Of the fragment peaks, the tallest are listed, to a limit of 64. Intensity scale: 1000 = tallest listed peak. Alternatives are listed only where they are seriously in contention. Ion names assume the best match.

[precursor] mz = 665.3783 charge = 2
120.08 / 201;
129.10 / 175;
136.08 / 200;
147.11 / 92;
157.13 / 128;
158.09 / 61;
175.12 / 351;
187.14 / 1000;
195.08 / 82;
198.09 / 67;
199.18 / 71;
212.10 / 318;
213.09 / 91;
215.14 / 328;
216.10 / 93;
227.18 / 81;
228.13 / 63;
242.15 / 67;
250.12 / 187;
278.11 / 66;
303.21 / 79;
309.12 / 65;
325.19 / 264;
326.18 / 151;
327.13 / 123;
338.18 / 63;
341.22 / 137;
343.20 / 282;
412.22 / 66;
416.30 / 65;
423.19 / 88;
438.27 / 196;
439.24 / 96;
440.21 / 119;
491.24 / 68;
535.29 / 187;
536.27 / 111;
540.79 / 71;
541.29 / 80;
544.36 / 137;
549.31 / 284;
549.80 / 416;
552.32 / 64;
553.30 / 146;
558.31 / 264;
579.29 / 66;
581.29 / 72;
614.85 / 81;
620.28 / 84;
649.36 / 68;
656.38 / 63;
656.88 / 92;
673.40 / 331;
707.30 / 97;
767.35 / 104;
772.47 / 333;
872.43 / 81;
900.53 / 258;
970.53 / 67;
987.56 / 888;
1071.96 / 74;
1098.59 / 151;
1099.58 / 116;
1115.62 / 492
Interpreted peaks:
a2	187.14
y8	987.56
y9	1115.62
y9-NH3++	549.80
y1	175.12
y6	772.47
y5	673.40
b2	215.14
y9-H2O++	549.31
b3	343.20
b3-H2O	325.19
y9++	558.31
y7	900.53
y9-NH3	1098.59
y4	544.36
int QS	216.10
y10++	614.85
y2	303.21
y8-NH3	970.53
int LQ	242.15
int QS-H2O	198.09
b4-H2O	412.22
y3	416.30
int QV	228.13
y1-NH3	158.09
Best match: TLQSQVEQLKR
Estimated confidence: 99%
Precursor error: +0.6 ppm | Matched intensity: 60% | Bonds covered: 10 of 10 | Protein match: B30.2/SPRY domain-containing protein (si:ch211-14a17.10, A0A8P4GA14) | Protein's organism: Dicentrarchus labrax | Precursor neutral mass: 1328.742 Da | Specificity: one end was not made by the enzyme

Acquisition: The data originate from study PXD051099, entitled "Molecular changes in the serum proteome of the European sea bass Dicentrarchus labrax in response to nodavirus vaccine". The sample material stems from Dicentrarchus labrax. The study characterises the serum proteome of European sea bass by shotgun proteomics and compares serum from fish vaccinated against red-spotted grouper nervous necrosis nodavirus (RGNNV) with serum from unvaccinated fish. Conditions of this sample: material: blood serum. The protease here was trypsin. Mass spectrometer: Orbitrap Exploris 480.